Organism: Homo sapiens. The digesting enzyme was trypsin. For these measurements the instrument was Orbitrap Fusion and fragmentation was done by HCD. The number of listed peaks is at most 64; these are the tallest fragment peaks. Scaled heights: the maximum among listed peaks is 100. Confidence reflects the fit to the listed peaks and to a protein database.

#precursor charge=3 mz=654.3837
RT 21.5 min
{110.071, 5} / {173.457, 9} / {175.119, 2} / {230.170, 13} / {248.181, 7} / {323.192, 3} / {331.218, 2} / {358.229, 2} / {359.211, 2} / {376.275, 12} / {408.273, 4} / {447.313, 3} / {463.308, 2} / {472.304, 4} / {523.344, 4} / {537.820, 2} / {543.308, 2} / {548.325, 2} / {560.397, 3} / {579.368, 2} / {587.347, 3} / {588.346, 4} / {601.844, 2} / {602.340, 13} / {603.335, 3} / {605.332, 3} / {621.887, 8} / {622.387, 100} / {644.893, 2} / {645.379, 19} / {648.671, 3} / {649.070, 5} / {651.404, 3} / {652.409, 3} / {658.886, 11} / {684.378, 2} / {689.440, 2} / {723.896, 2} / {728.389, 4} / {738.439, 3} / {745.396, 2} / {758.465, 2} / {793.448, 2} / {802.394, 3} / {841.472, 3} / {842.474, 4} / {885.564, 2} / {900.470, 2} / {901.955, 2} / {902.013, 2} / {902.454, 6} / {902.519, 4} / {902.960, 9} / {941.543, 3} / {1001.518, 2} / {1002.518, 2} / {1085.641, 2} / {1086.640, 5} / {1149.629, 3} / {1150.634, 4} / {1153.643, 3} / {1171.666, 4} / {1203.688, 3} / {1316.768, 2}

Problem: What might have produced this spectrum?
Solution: [TMT6plex]-QK[TMT6plex]VEMELPGDK[TMT6plex] (0.99)

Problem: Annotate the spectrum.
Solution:
230.17	tag ion
323.19	y4^2+
358.23	b1
376.28	y1
472.30	b4^2+
537.82	b5^2+
548.33	y3
602.34	b6^2+
645.38	y4
658.89	b7^2+
758.47	y5
1001.52	y7-NH3
1002.52	y7-NH3 isotope
1203.69	b6
1316.77	b7

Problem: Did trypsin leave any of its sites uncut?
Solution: 1, located after K2.

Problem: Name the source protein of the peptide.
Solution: Maltase-glucoamylase (MGAM, O43451), residues 800 to 810.